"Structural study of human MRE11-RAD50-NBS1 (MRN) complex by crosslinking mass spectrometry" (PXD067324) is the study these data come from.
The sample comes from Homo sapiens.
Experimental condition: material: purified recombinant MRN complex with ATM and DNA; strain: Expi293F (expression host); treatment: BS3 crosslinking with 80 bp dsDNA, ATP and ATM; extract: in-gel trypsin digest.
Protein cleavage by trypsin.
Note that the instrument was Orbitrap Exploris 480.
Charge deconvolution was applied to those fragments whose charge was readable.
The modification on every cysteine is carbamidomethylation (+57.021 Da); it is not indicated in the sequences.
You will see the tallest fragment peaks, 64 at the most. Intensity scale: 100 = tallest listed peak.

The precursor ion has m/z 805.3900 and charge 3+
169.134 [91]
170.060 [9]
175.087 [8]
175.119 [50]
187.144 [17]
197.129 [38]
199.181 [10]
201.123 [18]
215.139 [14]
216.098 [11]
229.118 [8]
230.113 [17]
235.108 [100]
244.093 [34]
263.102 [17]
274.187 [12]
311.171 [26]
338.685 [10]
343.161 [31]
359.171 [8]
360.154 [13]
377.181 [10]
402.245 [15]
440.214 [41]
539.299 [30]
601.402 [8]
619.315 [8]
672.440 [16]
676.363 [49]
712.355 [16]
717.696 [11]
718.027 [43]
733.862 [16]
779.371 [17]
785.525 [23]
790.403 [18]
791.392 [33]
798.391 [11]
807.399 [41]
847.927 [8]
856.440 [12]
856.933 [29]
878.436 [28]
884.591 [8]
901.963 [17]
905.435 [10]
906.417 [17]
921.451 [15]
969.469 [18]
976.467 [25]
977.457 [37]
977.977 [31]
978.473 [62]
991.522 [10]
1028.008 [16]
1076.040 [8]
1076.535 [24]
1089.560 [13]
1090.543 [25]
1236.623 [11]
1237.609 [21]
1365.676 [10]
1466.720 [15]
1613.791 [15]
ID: DFPVNEVFTQFLADN[Deamidated]HHQVR
Assignment confidence: 98%
Elemental formula: C109H156N30O33
Mass error: +1.3 ppm
Bonds covered: 18 of 19
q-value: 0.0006
From protein: Serine-protein kinase ATM (ATM, Q13315)
Location: 1067-1086
Neutral mass: 2413.148 Da
Residues whose order the peaks leave open: D1-F2
Peak identities:
m/z 169.13: internal-PV-CO
m/z 175.12: y1+
m/z 197.13: internal-PV
m/z 201.12: internal-EV-CO
m/z 216.10: internal-NE-CO
m/z 229.12: internal-EV
m/z 230.11: internal-TQ
m/z 235.11: a2+
m/z 244.09: internal-NE
m/z 263.10: b2+
m/z 274.19: y2+
m/z 311.17: internal-PVN
m/z 338.69: y5++
m/z 343.16: internal-VNE
m/z 359.17: internal-FTQ-H2O
m/z 360.15: b3+
m/z 377.18: internal-FTQ
m/z 402.25: y3+
m/z 440.21: internal-PVNE
m/z 539.30: y4+
m/z 619.32: y10++
m/z 676.36: y5+
m/z 718.03: y18+++
m/z 733.86: y12++
m/z 791.39: y6+
m/z 798.39: y13-H2O++
m/z 807.40: y13++
m/z 847.93: y14-H2O++
m/z 856.93: y14++
m/z 906.42: y7+
m/z 921.45: y15++
m/z 969.47: y16-H2O++
m/z 977.46: y8+
m/z 978.47: y16++
m/z 1028.01: y17++
m/z 1076.54: y18++
m/z 1090.54: y9+
m/z 1237.61: y10+
m/z 1365.68: y11+
m/z 1466.72: y12+
m/z 1613.79: y13+